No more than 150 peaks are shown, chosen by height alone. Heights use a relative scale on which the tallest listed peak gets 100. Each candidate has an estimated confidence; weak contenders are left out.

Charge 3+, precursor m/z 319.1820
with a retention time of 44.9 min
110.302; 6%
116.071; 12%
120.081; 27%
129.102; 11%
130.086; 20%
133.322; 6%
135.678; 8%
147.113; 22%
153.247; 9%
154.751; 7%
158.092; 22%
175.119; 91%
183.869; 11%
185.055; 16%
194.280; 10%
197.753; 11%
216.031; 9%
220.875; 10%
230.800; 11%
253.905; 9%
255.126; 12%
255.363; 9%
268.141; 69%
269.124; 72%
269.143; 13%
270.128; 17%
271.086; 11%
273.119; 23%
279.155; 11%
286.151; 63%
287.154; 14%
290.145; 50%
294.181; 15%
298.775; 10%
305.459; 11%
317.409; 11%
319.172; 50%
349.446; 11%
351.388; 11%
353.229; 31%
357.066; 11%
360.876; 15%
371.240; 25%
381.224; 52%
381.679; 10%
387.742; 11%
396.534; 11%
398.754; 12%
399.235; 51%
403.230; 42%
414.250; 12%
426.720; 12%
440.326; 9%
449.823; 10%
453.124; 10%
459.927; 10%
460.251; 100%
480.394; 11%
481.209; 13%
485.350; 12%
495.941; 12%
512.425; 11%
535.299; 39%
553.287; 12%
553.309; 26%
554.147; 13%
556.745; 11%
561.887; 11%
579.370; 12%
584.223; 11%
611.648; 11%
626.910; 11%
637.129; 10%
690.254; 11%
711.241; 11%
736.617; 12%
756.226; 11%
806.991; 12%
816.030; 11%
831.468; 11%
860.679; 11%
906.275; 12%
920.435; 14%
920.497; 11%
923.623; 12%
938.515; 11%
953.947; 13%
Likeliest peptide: ERLPGLDR (near certain)
Formula: C40H70N14O13 | Mass error: -0.5 ppm | Intensity explained: 48% | Bond coverage: 6 of 7 | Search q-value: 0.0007 | Neutral mass: 954.524 Da | Order taken from the database: E1-R2
Assignments:
y1-NH3 158.09
y1 175.12
b2-H2O 268.14
b2-NH3 269.12
b2-H2O iso1 269.14
b2-NH3 iso1 270.13
y2-NH3 273.12
y5^2 279.16
b2 286.15
b2 iso1 287.15
y2 290.15
a3 371.24
b3-H2O 381.22
b3 399.24
y3 403.23
y4 460.25
b5-H2O 535.30
b5 553.31

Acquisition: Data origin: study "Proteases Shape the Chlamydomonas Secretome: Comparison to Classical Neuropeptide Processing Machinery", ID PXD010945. The sample is from Chlamydomonas reinhardtii. The sample: material: soluble secretome of mating gametes; extract: SDS-PAGE gel slice, tryptic digest. Proteins were cut into peptides with trypsin. Recorded on Orbitrap Fusion.